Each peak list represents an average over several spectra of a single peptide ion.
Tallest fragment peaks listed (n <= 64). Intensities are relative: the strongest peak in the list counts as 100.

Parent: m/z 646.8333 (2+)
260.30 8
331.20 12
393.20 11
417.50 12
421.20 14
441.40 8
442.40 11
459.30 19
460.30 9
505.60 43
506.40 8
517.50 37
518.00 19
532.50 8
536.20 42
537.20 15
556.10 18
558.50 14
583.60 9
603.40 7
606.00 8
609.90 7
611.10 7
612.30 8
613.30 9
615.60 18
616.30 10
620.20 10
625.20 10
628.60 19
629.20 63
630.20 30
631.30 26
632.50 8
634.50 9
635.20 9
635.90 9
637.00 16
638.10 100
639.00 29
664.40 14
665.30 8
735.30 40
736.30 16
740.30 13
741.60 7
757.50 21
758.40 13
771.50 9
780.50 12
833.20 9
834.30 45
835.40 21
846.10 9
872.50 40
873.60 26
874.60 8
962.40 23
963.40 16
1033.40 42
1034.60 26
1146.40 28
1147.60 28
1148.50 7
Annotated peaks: 260.30 y2 +LK | 331.20 y3 +A | 459.30 y4 +Q | 629.20 y6 +AV | 757.50 y7 +Q | 872.50 y8 +D | 505.60 y9(2+) +H | 421.20 b4 | 536.20 b5 +D | 735.30 b7 +QA | 834.30 b8 +V | 962.40 b9 +Q | 1033.40 b10 +A | 517.50 b10(2+) | 1146.40 b11 +L | 612.30 y6-NH3 | 393.20 a4 | 638.10 precursor-H2O(2+) | 537.20 b5 isotope | 630.20 y6 isotope | 736.30 b7 isotope | 758.40 y7 isotope | 835.40 b8 isotope | 873.60 y8 isotope | 963.40 b9 isotope | 1034.60 b10 isotope
Best hit: Q[Gln->pyro-Glu]ATHDQAVQALK (99%)
Mods: cyclisation to pyroglutamate on Q1; Chemical formula: C55H89N17O19; Share of listed intensity explained: 63%; Backbone bonds with an ion: 9 of 11

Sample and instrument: In terms of species, the sample is from Rattus norvegicus. Fragmentation was carried out by CID. Expect fragment mass errors of up to 0.5 m/z.